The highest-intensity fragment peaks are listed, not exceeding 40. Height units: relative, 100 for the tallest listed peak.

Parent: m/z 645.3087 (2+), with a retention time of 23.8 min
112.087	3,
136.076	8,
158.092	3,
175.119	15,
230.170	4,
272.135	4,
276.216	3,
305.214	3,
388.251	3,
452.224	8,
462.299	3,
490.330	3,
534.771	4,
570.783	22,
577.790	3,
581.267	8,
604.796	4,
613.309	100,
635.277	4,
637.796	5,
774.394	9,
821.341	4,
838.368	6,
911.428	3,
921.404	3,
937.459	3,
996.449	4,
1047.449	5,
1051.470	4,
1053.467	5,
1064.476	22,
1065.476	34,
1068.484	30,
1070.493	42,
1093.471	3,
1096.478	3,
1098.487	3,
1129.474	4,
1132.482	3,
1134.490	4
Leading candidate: (tmtpro)-M(ox)QEEYNR (90%)
PTMs: a TMTpro tag on the N-terminus and oxidation on M1 | Error: -1.1 ppm | Share of listed intensity explained: 44% | Cleavages seen: 4 of 6 | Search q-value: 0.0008 | Source protein: Myeloid cell nuclear differentiation antigen (MNDA, P41218) | Location: 39-45 | Taxon: Homo sapiens | Precursor neutral mass: 1288.603 Da
Labelled peaks: immonium R-17 at 112.087, immonium Y at 136.076, y1-17 at 158.092, y1 at 175.119, y2-17 at 272.135, intact tag at 305.214, y3 at 452.224, y4 at 581.267, precursor-64^2 at 613.309, b4-64 at 774.394, y6-17 at 821.341, y6 at 838.368, b5-64 at 937.459, b6-17 at 1098.487

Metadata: Sample origin: Homo sapiens. Cleaved with trypsin. Instrument: Orbitrap Exploris 480; fragmentation: HCD.